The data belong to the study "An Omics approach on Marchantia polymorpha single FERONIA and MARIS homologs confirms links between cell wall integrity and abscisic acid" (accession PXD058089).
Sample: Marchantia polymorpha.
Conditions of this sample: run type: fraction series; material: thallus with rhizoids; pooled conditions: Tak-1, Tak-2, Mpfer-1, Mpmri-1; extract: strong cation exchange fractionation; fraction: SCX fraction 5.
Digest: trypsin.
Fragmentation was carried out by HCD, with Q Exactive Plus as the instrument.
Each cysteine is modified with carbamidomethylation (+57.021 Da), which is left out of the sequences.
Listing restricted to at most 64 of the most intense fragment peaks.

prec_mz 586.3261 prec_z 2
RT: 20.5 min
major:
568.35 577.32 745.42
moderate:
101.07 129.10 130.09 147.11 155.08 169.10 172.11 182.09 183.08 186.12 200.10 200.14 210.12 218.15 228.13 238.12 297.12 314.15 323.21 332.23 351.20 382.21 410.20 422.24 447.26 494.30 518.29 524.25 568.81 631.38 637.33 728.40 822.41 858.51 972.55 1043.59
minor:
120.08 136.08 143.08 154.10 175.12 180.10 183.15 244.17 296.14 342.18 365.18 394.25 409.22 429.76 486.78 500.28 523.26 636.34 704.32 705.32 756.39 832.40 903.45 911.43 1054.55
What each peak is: parent-H2O++ = 577.32, y7+ = 745.42, b3-NH3+ = 297.12, y5+ = 518.29, y9+ = 972.55, y3+ = 332.23, y1-H2O+ = 129.10, y1+ = 147.11, a2+ = 172.11, b2+ = 200.10, y6+ = 631.38, y8+ = 858.51, b4-NH3+ = 410.20, internal NI-CO = 200.14, b2-H2O+ = 182.09, b8-H2O+ = 822.41, y7-NH3+ = 728.40, b2-NH3+ = 183.08, a1+ = 101.07, y4+ = 447.26, internal NI = 228.13, internal GK = 186.12, y1-NH3+ = 130.09, b3+ = 314.15, b5-NH3+ = 524.25, y10+ = 1043.59, b6-NH3+ = 637.33, b3-H2O+ = 296.14, y8++ = 429.76, b6-H2O+ = 636.34, b4-H2O+ = 409.22, b5-H2O+ = 523.26, internal NIN = 342.18, y9++ = 486.78, y5-H2O+ = 500.28
Interpretation: QANINIADGKK 0.99
PTMs: none; Molecular formula: C49H86N16O17; Monoisotopic mass: 1170.6357 Da; Precursor mass error: +1.7 ppm; Backbone bonds with an ion: 9 of 10; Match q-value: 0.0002; Order taken from the database: G9-K10